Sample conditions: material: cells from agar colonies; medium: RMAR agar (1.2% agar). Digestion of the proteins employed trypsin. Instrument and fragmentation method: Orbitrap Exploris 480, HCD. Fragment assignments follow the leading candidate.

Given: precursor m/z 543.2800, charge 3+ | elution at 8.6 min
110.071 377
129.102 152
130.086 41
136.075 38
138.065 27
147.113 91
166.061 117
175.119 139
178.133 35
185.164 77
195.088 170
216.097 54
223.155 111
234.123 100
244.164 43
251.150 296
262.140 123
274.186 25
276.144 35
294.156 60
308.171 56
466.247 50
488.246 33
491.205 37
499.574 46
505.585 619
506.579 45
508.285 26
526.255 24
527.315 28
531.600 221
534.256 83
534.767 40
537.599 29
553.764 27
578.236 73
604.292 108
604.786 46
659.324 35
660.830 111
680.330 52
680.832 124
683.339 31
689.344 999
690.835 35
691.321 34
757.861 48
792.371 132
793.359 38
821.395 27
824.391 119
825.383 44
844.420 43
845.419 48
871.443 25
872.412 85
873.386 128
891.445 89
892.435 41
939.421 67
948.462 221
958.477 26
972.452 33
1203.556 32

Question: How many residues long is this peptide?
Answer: Residues: 14.

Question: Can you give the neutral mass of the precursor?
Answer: Multiplying (m/z − 1.00728) by 3 gives a neutral mass of 1626.818 Da.

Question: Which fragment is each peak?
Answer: y1 +R (175.119); y4 +PGH (466.247); y8^2 (488.246); y9^2 +M (553.764); y10^2 +T (604.292); y11^2 +L (660.830); y12^2 +G (689.344); y13^2 +H (757.861); y13^3 (505.585); b2 +LH (251.150); b3 +G (308.171); y7-NH3 (821.395); y12-H2O^2 (680.330); y12-NH3^2 (680.832); a2 (223.155); prec-NH3^3 (537.599); int HG (195.088); imm(H) (110.071)

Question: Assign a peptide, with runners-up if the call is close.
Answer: LHGLTMHSERPGHR
Est. probability: 0.99